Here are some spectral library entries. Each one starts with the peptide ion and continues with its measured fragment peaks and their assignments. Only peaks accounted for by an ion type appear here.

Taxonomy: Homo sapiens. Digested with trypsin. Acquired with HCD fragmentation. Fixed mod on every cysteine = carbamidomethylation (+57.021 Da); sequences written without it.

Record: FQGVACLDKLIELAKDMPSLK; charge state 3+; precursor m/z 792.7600
Mz=120.081, int=100, label=Imm-F
Mz=129.103, int=29, label=y1-H2O
Mz=130.087, int=7, label=y1-NH3
Mz=147.113, int=6, label=y1
Mz=186.089, int=5, label=int. QG
Mz=228.135, int=3, label=int. GVA
Mz=232.075, int=5, label=int. AC
Mz=244.130, int=4, label=int. DK
Mz=259.108, int=12, label=b2-NH3
Mz=276.136, int=38, label=b2
Mz=333.155, int=22, label=b3
Mz=389.148, int=4, label=int. CLD
Mz=444.283, int=26, label=y4
Mz=575.322, int=20, label=y5
Mz=690.347, int=16, label=y6
Mz=743.432, int=6, label=y13 2+
Mz=818.442, int=14, label=y7
Mz=889.480, int=12, label=y8
Mz=973.032, int=25, label=y17 2+
Mz=1002.569, int=5, label=y9
Mz=1051.074, int=34, label=y19 2+
Mz=1131.607, int=17, label=y10
Mz=1132.588, int=13, label=b10
Mz=1244.683, int=14, label=y11
Est. probability: 99%